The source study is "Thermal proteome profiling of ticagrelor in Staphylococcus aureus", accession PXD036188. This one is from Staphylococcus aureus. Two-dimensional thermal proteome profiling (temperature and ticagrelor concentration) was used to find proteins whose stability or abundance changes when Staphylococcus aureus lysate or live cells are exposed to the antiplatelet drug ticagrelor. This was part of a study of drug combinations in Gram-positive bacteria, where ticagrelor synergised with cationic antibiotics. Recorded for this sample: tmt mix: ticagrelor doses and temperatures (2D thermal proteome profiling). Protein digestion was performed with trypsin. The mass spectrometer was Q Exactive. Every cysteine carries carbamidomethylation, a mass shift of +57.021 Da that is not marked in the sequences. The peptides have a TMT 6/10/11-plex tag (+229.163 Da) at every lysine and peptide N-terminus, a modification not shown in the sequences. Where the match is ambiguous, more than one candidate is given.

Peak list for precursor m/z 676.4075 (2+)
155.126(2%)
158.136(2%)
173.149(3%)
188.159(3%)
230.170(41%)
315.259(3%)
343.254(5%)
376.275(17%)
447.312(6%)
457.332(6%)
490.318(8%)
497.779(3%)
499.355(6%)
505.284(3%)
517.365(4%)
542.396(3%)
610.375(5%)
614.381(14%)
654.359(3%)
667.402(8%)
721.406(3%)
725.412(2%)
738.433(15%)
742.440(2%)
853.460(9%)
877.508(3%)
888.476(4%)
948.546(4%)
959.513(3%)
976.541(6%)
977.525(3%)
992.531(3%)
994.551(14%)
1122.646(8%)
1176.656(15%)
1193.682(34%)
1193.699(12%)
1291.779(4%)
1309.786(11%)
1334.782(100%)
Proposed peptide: LRDQYAK (99%)
Calculated mass: 1350.8025 Da | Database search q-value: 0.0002 | Precursor neutral mass: 1350.800 Da
Assignments:
230.170 tag ion
315.259 a1
343.254 b1
376.275 y1
447.312 y2
499.355 b2
505.284 y6++
610.375 y3
614.381 b3
667.402 parent-H2O++
721.406 y4-NH3
725.412 b4-NH3
738.433 y4
742.440 b4
853.460 y5
888.476 b5-NH3
948.546 a6
959.513 b6-NH3
976.541 b6
992.531 y6-NH3